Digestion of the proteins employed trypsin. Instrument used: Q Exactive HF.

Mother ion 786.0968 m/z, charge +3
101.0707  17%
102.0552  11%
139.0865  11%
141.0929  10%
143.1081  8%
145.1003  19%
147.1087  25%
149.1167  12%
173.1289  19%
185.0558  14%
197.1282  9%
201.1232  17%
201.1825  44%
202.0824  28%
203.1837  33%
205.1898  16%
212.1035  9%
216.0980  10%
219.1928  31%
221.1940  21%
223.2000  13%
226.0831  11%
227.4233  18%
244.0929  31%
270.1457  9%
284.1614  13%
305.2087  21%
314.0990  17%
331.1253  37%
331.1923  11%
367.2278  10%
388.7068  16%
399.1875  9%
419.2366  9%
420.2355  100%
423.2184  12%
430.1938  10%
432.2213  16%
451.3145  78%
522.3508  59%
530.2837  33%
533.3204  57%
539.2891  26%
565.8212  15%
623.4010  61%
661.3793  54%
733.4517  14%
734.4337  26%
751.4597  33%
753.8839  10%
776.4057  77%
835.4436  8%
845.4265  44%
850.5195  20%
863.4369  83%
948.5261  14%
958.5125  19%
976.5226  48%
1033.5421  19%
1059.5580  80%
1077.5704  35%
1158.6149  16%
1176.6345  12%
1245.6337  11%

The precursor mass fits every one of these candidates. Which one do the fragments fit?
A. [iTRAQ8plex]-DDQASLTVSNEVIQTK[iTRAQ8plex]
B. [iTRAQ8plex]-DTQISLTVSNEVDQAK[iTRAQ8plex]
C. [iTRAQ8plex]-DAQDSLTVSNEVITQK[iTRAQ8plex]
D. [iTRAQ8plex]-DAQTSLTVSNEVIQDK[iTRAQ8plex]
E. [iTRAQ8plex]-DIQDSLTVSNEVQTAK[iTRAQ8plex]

Final answer: E, [iTRAQ8plex]-DIQDSLTVSNEVQTAK[iTRAQ8plex]. Matched b and y fragment ions: 3 for A, 3 for B, 3 for C, 2 for D and 13 for E.

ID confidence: 99%
Fragment ions: 101.0707 [Q immonium], 102.0552 [E immonium], 173.1289 [int. SL-CO], 201.1232 [int. SL], 202.0824 [int. SN], 216.0980 [int. QD-CO], 244.0929 [int. QD], 305.2087 [intact tag], 331.1253 [int. QDS], 367.2278 [y4-H2O^2+], 420.2355 [b1], 430.1938 [int. VSNE], 451.3145 [y1], 522.3508 [y2], 533.3204 [b2], 623.4010 [y3], 661.3793 [b3], 733.4517 [y4-H2O], 734.4337 [y4-NH3], 751.4597 [y4], 776.4057 [b4], 835.4436 [a5], 845.4265 [b5-H2O], 850.5195 [y5], 863.4369 [b5], 948.5261 [a6], 958.5125 [b6-H2O], 976.5226 [b6], 1059.5580 [b7-H2O], 1077.5704 [b7], 1158.6149 [b8-H2O], 1176.6345 [b8]